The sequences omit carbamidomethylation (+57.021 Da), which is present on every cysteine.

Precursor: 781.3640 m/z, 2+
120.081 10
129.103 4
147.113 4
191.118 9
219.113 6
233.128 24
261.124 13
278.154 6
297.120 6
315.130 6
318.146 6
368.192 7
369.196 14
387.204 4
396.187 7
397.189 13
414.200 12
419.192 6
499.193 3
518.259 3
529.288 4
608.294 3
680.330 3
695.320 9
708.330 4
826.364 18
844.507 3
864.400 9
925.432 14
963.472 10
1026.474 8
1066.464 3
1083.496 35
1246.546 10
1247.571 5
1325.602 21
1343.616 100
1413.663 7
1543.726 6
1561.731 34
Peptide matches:
- FAPYGTVMSCAVMK, 99%
Modified residues: only the fixed ones; Error: -0.3 ppm; Matched intensity: 68%; From protein: RNA-binding protein 14 (RBM14, Q96PK6); Residues: 22-35; Precursor neutral mass: 1560.713 Da; Peptide ends: one end was not made by the enzyme
Labelled peaks:
120.081 10 imm F
129.103 4 y1-H2O
147.113 4 y1
191.118 9 a2
219.113 6 b2
233.128 24 ?
261.124 13 y2-NH3
278.154 6 y2
297.120 6 ?
315.130 6 ?
318.146 6 internal PYG
368.192 7 ?
369.196 14 ?
387.204 4 ?
396.187 7 ?
397.189 13 ?
414.200 12 ?
419.192 6 internal PYGT
499.193 3 ?
518.259 3 internal PYGTV
529.288 4 ?
608.294 3 y5
680.330 3 ?
695.320 9 y6
708.330 4 ?
826.364 18 y7
844.507 3 ?
864.400 9 ?
925.432 14 y8
963.472 10 ?
1026.474 8 y9
1066.464 3 y10-NH3
1083.496 35 y10
1246.546 10 y11
1247.571 5 ?
1325.602 21 y12-H2O
1343.616 100 y12
1413.663 7 ?
1543.726 6 ?
1561.731 34 precursor

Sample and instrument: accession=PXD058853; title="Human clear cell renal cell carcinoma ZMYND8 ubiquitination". Organism of origin: Homo sapiens. Sample conditions: strain: HEK293T; material: cell lysate immunoprecipitate; genotype: overexpression of tagged ZMYND8, ubiquitin and SPOP. The digestion used trypsin. The spectra were recorded on LTQ Orbitrap Elite. The software merged each recognised isotope cluster into one peak at charge 1.